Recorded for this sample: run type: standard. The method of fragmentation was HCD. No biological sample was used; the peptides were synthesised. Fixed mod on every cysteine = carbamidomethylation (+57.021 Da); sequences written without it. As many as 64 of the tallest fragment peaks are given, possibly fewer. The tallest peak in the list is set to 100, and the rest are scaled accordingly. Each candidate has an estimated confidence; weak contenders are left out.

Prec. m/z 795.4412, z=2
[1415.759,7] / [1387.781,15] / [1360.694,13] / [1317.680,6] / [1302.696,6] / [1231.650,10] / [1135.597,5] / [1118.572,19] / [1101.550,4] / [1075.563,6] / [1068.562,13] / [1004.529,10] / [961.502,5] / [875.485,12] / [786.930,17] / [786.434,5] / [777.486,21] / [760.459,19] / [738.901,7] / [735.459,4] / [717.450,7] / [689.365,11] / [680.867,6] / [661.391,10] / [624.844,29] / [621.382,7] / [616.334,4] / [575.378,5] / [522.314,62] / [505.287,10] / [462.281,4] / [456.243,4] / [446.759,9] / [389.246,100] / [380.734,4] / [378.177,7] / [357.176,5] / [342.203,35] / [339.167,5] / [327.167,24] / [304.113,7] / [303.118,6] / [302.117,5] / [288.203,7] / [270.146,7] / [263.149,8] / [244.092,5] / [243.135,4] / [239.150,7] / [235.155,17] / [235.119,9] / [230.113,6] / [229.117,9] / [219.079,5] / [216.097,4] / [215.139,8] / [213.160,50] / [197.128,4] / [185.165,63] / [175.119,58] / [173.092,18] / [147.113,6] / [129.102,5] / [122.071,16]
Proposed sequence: LVELNEDVRPHIR 0.99
Molecular formula: C69H116N22O21
Precursor error: -0.4 ppm
Peak assignments:
- y6^2+, 389.246
- a2, 185.165
- y4, 522.314
- y1, 175.119
- b2, 213.160
- b3, 342.203
- y10^2+, 624.844
- y6, 777.486
- y9-NH3, 1118.572
- y6-NH3, 760.459
- p-NH3^2+, 786.930
- b9, 1068.562
- y11-NH3, 1360.694
- y7-NH3, 875.485
- y11^2+, 689.365
- y8-NH3, 1004.529
- y10-NH3, 1231.650
- y4-NH3, 505.287
- y5-NH3, 661.391
- y7^2+, 446.759
- internal VE, 229.117
- internal PH, 235.119
- internal EL-CO, 215.139
- y12^2+, 738.901
- y2, 288.203
- b12, 1415.759
- p-H2O^2+, 786.434
- internal ELN, 357.176
- internal ELN-H2O, 339.167
- internal NE, 244.092
- y9, 1135.597
- y6-NH3^2+, 380.734
- y10-NH3^2+, 616.334
- internal VELN, 456.243
- internal EL, 243.135
- internal NE-CO, 216.097